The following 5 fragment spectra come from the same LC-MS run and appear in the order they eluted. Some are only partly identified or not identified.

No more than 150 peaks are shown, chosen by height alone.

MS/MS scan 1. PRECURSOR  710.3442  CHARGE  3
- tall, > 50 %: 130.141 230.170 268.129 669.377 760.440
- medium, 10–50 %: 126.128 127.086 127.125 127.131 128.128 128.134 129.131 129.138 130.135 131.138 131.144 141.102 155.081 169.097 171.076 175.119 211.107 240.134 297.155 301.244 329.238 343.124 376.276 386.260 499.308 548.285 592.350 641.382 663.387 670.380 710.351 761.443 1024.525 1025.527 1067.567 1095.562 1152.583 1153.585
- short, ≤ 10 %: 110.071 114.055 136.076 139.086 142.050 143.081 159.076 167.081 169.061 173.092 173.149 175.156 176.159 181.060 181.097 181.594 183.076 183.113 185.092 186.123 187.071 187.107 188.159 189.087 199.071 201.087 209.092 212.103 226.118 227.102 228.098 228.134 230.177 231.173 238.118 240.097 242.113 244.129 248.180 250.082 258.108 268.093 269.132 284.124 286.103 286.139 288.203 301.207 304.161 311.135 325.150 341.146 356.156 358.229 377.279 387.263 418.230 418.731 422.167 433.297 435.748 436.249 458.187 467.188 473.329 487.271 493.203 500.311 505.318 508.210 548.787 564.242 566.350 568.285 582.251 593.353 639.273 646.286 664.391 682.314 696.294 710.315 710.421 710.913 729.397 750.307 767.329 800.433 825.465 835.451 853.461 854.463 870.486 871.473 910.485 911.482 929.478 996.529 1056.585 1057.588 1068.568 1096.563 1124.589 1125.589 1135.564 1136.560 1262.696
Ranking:
1. (ac)-SSSGPAAEGEGTPAQPASEK(tmt) | fairly confident
Mods: acetylation on the N-terminus and a TMT 6/10/11-plex tag on K20 | Calculated monoisotopic mass: 2128.0123 Da | Precursor error: -0.7 ppm | Protein: Protein DEK (DEK, A0A0B8RT07) | Order not shown by the fragments: S1-P5, A6-T12, P13-Q15
Peaks accounted for:
376.276 → y1
505.318 → y2
592.350 → y3
663.387 → y4
760.440 → y5
1056.585 → y8
458.187 → b5
870.486 → y6-H2O
871.473 → y6-NH3
435.748 → y6-H2O^2
199.071 → b2-H2O
286.103 → b3-H2O
343.124 → b4-H2O
582.251 → b7-H2O
189.087 → a2
230.170 → cleaved tag
126.128 → reporter ion
127.125 → reporter ion
127.131 → reporter ion
128.128 → reporter ion
128.134 → reporter ion
129.131 → reporter ion
129.138 → reporter ion
130.135 → reporter ion
130.141 → reporter ion
131.138 → reporter ion
131.144 → reporter ion
231.173 → cleaved tag isotope
377.279 → y1 isotope
593.353 → y3 isotope
664.391 → y4 isotope
761.443 → y5 isotope
1057.588 → y8 isotope

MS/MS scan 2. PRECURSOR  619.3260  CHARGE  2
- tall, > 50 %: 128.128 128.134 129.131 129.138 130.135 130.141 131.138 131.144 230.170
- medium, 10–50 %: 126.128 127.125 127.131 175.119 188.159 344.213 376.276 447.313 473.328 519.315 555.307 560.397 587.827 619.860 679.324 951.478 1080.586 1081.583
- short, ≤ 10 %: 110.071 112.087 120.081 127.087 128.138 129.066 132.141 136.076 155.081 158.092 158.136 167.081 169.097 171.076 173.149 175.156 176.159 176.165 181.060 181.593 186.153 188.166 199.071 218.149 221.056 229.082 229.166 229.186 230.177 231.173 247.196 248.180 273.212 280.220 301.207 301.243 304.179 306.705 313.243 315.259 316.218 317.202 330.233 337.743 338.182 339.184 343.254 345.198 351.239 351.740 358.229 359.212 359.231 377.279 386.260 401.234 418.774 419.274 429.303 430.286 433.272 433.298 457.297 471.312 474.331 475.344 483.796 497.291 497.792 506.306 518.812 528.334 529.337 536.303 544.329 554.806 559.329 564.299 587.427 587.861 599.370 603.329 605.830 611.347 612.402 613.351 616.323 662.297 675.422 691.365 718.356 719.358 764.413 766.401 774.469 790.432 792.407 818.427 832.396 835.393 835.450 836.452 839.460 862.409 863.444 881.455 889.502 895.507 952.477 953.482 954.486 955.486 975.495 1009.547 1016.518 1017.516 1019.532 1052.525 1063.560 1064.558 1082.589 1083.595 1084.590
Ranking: none found
A peptide near this m/z would explain some peaks: (tmt)-NGYDLAK(tmt) (2+, m/z 619.86): y1 376.276, b2 401.234, y2 447.313, y3 560.397, b3 564.299, y4 675.422, b4 679.324, b5 792.407, b6 863.444, y6 895.507

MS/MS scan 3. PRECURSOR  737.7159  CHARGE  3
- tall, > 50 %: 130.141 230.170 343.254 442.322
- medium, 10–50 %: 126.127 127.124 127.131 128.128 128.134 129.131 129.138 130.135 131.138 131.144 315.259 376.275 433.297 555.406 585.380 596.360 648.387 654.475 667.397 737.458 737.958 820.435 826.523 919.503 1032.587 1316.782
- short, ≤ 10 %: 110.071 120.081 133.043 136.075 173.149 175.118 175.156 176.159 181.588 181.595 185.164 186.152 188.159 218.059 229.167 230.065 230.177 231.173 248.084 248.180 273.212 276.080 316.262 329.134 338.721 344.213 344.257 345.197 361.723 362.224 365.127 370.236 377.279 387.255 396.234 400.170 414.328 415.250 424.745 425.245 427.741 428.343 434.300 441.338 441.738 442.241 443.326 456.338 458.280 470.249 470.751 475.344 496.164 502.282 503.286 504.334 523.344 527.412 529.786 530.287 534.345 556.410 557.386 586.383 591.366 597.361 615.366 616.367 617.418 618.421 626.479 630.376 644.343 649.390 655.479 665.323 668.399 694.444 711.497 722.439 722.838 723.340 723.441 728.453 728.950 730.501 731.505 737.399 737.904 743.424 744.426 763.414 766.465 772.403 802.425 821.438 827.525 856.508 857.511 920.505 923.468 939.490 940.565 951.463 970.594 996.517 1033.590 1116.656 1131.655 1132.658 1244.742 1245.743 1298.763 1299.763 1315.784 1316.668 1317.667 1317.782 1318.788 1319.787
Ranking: not identified
A peptide near this m/z would explain some peaks: (tmt)-LIEHC(cam)GFQDDVAYGK(tmt) (3+, m/z 737.38): y1 376.275, y2 433.297, b2 456.338, b3 585.380, y3 596.360, y4 667.397, b4 722.439, y5 766.465, b6 939.490, y7 996.517

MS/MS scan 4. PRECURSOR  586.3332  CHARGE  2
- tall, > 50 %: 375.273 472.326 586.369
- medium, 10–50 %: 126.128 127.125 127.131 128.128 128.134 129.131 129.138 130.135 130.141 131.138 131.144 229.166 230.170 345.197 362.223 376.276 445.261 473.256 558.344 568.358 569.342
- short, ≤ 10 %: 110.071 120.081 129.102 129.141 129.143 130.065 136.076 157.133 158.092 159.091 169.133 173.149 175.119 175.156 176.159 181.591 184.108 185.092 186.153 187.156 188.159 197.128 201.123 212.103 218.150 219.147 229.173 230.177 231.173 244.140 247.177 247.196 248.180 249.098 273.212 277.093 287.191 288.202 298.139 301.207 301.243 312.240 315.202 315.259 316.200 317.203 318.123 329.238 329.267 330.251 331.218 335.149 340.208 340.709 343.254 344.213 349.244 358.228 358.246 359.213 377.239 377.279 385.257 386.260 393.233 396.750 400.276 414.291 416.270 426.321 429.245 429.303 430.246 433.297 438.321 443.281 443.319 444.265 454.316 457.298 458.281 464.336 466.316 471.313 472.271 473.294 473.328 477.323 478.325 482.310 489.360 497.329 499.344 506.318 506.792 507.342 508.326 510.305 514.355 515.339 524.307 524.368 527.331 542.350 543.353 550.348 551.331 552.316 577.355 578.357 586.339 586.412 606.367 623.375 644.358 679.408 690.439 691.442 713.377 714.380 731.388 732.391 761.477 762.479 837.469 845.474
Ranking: unknown

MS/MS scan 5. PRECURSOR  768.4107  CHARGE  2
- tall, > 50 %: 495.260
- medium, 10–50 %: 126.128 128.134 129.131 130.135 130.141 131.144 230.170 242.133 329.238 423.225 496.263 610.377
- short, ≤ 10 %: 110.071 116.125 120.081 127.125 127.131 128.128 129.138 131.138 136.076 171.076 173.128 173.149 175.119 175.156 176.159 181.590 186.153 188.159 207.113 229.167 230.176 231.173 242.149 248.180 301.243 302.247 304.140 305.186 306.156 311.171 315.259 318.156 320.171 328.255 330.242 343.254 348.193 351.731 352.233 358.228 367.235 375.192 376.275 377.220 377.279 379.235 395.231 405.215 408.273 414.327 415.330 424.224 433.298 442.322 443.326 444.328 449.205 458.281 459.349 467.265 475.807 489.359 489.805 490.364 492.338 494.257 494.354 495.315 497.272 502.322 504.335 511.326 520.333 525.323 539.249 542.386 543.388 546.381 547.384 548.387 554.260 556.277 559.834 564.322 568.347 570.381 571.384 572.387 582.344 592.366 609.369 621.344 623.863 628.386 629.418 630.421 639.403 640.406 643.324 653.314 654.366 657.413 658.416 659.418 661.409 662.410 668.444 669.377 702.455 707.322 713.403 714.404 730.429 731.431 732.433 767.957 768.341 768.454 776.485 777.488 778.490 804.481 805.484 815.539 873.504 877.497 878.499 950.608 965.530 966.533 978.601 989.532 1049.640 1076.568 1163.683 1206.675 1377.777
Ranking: no peptide assigned

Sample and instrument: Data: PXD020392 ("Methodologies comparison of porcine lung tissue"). The biological source of the sample is Sus scrofa domesticus. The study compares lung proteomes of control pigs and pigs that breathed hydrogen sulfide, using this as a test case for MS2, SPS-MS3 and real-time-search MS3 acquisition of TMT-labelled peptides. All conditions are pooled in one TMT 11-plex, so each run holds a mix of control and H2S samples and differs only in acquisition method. The sample: material: lung tissue; tmt mix: control and hydrogen sulfide inhalation lung samples; fraction: fraction 4. The protease here was trypsin. MS/MS on Orbitrap Fusion Lumos, fragmentation by HCD.